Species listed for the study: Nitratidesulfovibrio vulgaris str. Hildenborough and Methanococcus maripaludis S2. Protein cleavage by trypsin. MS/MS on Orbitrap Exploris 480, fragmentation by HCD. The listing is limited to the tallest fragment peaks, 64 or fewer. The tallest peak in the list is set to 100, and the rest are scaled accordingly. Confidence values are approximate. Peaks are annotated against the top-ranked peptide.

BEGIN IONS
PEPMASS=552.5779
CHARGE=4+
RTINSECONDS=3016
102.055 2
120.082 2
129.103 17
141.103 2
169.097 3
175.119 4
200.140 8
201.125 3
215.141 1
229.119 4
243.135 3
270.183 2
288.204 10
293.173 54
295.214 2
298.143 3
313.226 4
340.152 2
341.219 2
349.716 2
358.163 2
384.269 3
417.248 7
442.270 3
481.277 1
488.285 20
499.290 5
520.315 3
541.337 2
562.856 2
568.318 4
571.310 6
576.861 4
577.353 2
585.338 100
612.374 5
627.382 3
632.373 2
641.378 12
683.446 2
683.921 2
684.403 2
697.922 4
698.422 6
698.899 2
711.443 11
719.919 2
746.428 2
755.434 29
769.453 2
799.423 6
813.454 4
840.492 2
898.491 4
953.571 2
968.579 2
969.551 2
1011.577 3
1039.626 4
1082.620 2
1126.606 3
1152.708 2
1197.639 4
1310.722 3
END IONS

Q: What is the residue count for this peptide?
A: Residues: 20.

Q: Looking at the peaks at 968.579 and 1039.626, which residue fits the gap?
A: A gap of 71.047 fits alanine (A), residue mass 71.037.

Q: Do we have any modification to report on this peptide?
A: No, none to report.

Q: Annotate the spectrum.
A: 102.055: immonium E, 141.103: int PA-CO, 169.097: int PA, 175.119: y(1), 200.140: b(2), 201.125: int DL-CO, 215.141: int LE-CO, 229.119: int DL, 243.135: int LE, 288.204: y(2), 293.173: y(5)^2+, 295.214: b(3)-H2O, 298.143: int PAE, 313.226: b(3), 340.152: int ELD-H2O, 349.716: y(6)^2+, 358.163: int ELD, 417.248: y(3), 442.270: int KEAL, 481.277: b(5)-H2O, 488.285: y(4), 499.290: b(5), 520.315: b(10)^2+, 568.318: y(5)-NH3, 576.861: b(11)^2+, 585.338: y(5), 612.374: b(6), 632.373: b(12)-H2O^2+, 641.378: b(12)^2+, 683.446: a(7), 697.922: b(13)^2+, 698.422: y(6), 711.443: b(7), 746.428: b(14)-H2O^2+, 755.434: b(14)^2+, 813.454: y(7), 968.579: b(9), 1039.626: b(10), 1152.708: b(11)

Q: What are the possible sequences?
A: AKLADLVKEALELDIPAELR
Assignment confidence: confident, 98%

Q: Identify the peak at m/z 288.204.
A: The signal at m/z 288.204 corresponds to y(2), namely the last 2 residues (LR), charge 1+.